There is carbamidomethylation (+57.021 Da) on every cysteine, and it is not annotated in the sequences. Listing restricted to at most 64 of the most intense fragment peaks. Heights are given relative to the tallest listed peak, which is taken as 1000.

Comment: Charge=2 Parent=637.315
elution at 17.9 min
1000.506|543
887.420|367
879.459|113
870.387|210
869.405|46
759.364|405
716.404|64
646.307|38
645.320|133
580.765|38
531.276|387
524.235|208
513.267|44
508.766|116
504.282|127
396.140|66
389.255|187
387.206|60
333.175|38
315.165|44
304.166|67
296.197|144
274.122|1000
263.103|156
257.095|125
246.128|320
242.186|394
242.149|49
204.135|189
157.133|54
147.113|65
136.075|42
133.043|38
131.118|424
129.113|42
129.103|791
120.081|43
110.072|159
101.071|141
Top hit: LCIQNNPTEGK (0.99)
Cleavages seen: 8 of 10 | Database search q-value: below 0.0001 | Source protein: RRM domain-containing protein (NEZAVI_LOCUS14528, A0A9P0HRR8) | Taxon: Nezara viridula | Neutral mass: 1272.615 Da | Order not shown by the fragments: L1-C2, P7-T8
Peak annotations:
274.122	b2
129.103	y1-H2O
1000.506	y9
759.364	y7
531.276	y5
887.420	y8
246.128	a2
870.387	y8-NH3
204.135	y2
101.071	imm(Q)
645.320	y6
147.113	y1
387.206	b3
242.149	int. IQ
869.405	y8-H2O
315.165	y3-H2O
513.267	y5-H2O
133.043	imm(C(cam))
333.175	y3

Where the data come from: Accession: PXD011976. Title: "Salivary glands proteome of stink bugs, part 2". Material from Nezara viridula was analysed. Conditions of this sample: material: salivary glands; sex and stage: mature female; extract: soluble protein extract, trypsin digest. Proteolysis was carried out with trypsin. For these measurements the instrument was Q Exactive Plus.